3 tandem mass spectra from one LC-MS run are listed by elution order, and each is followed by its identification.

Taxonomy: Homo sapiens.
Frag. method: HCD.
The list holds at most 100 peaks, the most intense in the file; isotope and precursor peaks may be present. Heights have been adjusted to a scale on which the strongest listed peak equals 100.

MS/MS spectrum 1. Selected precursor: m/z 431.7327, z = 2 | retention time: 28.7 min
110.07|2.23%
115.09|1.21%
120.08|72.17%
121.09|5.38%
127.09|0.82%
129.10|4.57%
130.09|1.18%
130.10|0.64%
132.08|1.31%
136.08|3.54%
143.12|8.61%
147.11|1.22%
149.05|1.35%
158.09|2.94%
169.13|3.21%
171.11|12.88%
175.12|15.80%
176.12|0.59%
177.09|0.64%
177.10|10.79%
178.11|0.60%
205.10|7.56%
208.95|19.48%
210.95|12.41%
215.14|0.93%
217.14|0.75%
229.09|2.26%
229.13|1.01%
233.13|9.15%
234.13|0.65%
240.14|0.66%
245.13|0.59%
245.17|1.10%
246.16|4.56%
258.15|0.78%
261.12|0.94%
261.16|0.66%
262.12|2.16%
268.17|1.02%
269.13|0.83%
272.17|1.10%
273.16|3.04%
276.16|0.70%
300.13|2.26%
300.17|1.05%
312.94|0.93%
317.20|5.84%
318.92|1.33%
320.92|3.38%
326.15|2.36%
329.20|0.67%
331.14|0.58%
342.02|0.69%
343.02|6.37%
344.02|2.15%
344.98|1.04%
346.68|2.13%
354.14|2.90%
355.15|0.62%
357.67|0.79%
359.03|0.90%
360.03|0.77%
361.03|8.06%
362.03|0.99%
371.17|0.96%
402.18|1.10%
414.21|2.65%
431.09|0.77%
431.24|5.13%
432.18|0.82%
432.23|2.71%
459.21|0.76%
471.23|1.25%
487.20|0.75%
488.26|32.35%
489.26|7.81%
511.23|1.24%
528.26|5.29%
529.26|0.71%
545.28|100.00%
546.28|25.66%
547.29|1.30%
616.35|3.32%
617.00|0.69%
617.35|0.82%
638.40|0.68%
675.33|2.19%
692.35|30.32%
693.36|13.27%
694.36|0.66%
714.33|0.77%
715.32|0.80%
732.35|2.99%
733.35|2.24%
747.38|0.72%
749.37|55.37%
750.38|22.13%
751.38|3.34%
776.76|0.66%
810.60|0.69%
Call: LGFGGNAAR (0.99)
Ion assignments: 545.28 y6, 120.08 immonium F, 749.37 y8, 488.26 y5, 692.35 y7, 546.28 y6 13C, 750.38 y8 13C, 175.12 y1, 693.36 y7 13C, 171.11 b2, 177.10 internal-GF-CO, 143.12 a2, 489.26 y5 13C, 205.10 internal-GF, 317.20 y3, 121.09 immonium F 13C, 528.26 b6-H2O, 246.16 y2, 751.38 y8 13C2, 158.09 y1-NH3, 414.21 b5-H2O, 300.13 internal-GGNA, 229.09 internal-GGN, 675.33 y7-NH3, 262.12 internal-GFG, 346.68 y7(2+), 547.29 y6 13C2, 471.23 y5-NH3, 300.17 b3-H2O, 229.13 y2-NH3, 529.26 b6-H2O 13C, 694.36 y7 13C2, 178.11 internal-GF-CO 13C, 176.12 y1 13C

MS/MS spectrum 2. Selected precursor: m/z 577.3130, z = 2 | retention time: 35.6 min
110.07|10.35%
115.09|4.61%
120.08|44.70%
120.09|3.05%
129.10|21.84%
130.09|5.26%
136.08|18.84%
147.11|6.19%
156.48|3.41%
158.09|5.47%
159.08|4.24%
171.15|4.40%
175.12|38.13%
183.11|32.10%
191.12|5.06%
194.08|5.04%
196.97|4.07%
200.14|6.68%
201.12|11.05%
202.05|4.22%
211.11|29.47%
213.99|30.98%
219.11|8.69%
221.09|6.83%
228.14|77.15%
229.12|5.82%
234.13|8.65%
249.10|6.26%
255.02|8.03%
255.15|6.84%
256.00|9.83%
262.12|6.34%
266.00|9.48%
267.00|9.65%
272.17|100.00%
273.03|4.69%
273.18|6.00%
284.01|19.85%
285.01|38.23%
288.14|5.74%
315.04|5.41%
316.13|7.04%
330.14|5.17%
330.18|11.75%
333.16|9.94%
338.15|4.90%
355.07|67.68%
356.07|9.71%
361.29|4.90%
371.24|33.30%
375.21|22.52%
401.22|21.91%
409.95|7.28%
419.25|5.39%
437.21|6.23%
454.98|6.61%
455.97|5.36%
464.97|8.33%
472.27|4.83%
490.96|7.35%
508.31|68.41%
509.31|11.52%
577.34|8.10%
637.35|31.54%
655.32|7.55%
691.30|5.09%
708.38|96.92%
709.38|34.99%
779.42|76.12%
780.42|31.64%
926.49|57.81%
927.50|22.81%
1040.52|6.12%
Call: LNFAAEHVPR (0.99)
Ion assignments: 272.17 y2, 708.38 y6, 228.14 b2, 779.42 y7, 508.31 y4, 926.49 y8, 120.08 immonium F, 175.12 y1, 371.24 y3, 780.42 y7 13C, 637.35 y5, 211.11 b2-NH3, 927.50 y8 13C, 375.21 b3, 509.31 y4 13C, 110.07 immonium H, 333.16 internal-NFA, 219.11 internal-FA, 234.13 internal-NF-CO, 255.15 y2-NH3, 200.14 a2, 262.12 internal-NF, 437.21 internal-AEHV, 1040.52 y9, 273.18 y2 13C, 158.09 y1-NH3, 191.12 internal-FA-CO, 338.15 internal-AEH

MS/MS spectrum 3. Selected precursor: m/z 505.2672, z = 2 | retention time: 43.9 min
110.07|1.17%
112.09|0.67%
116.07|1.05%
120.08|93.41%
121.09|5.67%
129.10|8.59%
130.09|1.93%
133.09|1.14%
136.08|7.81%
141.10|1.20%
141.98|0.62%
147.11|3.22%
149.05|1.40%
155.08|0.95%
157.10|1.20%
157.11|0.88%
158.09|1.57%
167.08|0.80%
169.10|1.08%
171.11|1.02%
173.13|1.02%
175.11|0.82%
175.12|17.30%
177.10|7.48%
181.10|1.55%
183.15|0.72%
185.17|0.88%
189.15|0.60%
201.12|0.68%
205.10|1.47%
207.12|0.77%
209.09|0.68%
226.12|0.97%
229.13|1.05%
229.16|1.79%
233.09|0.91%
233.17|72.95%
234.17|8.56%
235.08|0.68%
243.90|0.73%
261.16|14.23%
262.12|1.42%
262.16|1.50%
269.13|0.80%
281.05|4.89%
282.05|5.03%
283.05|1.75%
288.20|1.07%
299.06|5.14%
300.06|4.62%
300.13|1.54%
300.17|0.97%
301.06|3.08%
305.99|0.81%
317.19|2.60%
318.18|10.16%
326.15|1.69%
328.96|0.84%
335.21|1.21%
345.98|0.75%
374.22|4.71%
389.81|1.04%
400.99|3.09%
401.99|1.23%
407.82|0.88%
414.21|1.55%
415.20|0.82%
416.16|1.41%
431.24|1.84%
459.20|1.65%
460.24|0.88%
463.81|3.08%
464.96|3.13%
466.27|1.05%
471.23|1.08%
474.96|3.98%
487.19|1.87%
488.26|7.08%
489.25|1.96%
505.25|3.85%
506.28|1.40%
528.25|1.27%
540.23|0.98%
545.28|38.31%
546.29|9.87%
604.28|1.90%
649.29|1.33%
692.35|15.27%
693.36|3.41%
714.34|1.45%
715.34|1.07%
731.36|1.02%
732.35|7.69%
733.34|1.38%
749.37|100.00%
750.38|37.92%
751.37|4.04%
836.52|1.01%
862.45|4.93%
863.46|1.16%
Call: FLGFGGNAAR (0.99)
Ion assignments: 749.37 y8, 120.08 immonium F, 233.17 a2, 545.28 y6, 750.38 y8 13C, 175.12 y1, 692.35 y7, 261.16 b2, 318.18 b3, 546.29 y6 13C, 234.17 a2 13C, 732.35 y8-NH3, 177.10 internal-GF-CO, 488.26 y5, 121.09 immonium F 13C, 862.45 y9, 693.36 y7 13C, 317.19 y3, 431.24 y4, 158.09 y1-NH3, 414.21 y4-NH3, 300.13 internal-GGNA, 262.16 b2 13C, 205.10 internal-GF, 262.12 internal-GFG, 528.25 y6-NH3, 863.46 y9 13C, 471.23 y5-NH3, 229.13 y2-NH3, 171.11 internal-LG, 300.17 b3-H2O, 157.11 y1-H2O, 112.09 immonium R-NH3